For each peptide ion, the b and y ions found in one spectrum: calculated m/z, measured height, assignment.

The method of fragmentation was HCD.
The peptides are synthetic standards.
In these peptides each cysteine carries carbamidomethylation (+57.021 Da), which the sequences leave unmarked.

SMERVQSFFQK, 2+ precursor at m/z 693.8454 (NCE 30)
147.1128 37 y1
219.0798 4 b2
275.1714 22 y2
409.6949 4 b7(2+)
422.2398 22 y3
483.2291 7 b8(2+)
504.2235 11 b4
520.2878 7 y8(2+)
556.7633 7 b9(2+)
569.3082 7 y4
603.2919 9 b5
620.7926 4 b10(2+)
656.3402 15 y5
731.3505 28 b6
784.3988 4 y6
818.3825 28 b7
883.4672 7 y7
965.4509 85 b8
1112.5193 100 b9
1240.5779 50 b10

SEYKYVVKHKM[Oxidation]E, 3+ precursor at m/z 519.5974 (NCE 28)
148.0604 6 y1
217.0819 38 b2
280.6285 14 y4(2+)
295.0958 8 y2
344.6760 7 y5(2+)
380.1452 3 b3
394.2102 4 y6(2+)
423.1908 8 y3
525.2761 13 y8(2+)
560.2497 24 y4
589.3235 20 y9(2+)
631.8482 14 b10(2+)
670.8552 100 y10(2+)
688.3447 14 y5
705.3659 5 b11(2+)
735.3765 5 y11(2+)
770.3719 13 b6
869.4404 14 b7
1049.5448 4 y8

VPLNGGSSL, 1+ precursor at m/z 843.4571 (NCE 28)
197.1284 21 b2
219.1339 3 y2
306.1660 3 y3
310.2125 9 b3
363.1874 1 y4
420.2089 5 y5
424.2554 40 b4
481.2769 15 b5
534.2518 32 y6
538.2984 16 b6
625.3304 22 b7
647.3359 9 y7
712.3624 14 b8
744.3887 100 y8

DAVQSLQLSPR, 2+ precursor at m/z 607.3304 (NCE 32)
175.1190 8 y1
187.0713 68 b2
272.1717 33 y2
286.1397 32 b3
359.2037 53 y3
414.1983 5 b4
464.7642 5 y8(2+)
472.2878 35 y4
501.2303 5 b5
514.2984 2 y9(2+)
600.3464 47 y5
614.3144 2 b6
713.4304 34 y6
800.4625 100 y7
855.4570 2 b8
928.5211 75 y8
1027.5895 6 y9

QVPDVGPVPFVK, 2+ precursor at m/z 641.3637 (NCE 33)
147.1128 5 y1
228.1343 21 b2
246.1812 6 y2
393.2496 1 y3
490.3024 62 y4
527.8002 24 y10(2+)
686.4236 16 y6
743.4450 40 y7
842.5134 29 y8
957.5404 14 y9
1054.5931 100 y10

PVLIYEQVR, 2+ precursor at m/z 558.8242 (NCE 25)
175.1190 3 y1
197.1284 52 b2
274.1874 1 y2
310.2125 40 b3
402.2459 4 y3
423.2966 12 b4
460.7636 2 y7(2+)
510.2979 1 y8(2+)
531.2885 10 y4
586.3599 3 b5
694.3519 53 y5
807.4359 46 y6
920.5200 100 y7
1019.5884 12 y8

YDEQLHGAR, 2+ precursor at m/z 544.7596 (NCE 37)
175.1190 25 y1
220.6219 15 y4(2+)
246.1561 6 y2
277.1639 4 y5(2+)
279.0975 49 b2
303.1775 69 y3
341.1932 2 y6(2+)
405.7145 6 y7(2+)
408.1401 18 b3
440.2365 100 y4
463.2279 16 y8(2+)
553.3205 65 y5
649.2828 2 b5
681.3791 34 y6
786.3417 1 b6
810.4217 41 y7
925.4486 41 y8

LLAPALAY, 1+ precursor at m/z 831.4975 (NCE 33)
182.0812 9 y1
227.1754 32 b2
253.1183 12 y2
298.2125 28 b3
366.2024 15 y3
395.2653 37 b4
437.2395 1 y4
466.3024 75 b5
534.2922 100 y5
579.3865 29 b6
605.3293 18 y6
650.4236 10 b7

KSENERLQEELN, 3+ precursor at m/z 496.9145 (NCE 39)
133.0608 100 y1
216.1343 3 b2
246.1448 6 y2
345.1768 2 b3
372.6854 5 b6(2+)
429.2274 5 b7(2+)
493.2567 16 b8(2+)
557.7780 24 b9(2+)
588.2624 1 b5
622.2993 21 b10(2+)
744.3635 2 b6
985.5061 3 b8
1114.5487 4 b9
1243.5913 4 b10

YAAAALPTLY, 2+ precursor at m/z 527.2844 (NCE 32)
182.0812 100 y1
235.1077 31 b2
295.1652 38 y2
306.1448 17 b3
377.1819 21 b4
448.2191 51 b5
493.2657 40 y4
561.3031 72 b6
606.3497 6 y5
759.4036 13 b8

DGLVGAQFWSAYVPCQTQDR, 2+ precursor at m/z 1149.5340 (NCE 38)
173.0557 1 b2
175.1190 26 y1
286.1397 23 b3
290.1459 3 y2
385.2082 6 b4
418.2045 4 y3
442.2296 3 b5
513.2667 6 b6
519.2521 6 y4
647.3107 4 y5
788.3937 4 b8
807.3414 1 y6
904.3942 100 y7
1003.4626 17 y8
1166.5259 17 y9
1237.5630 12 y10
1324.5950 22 y11
1510.6743 11 y12
1657.7428 5 y13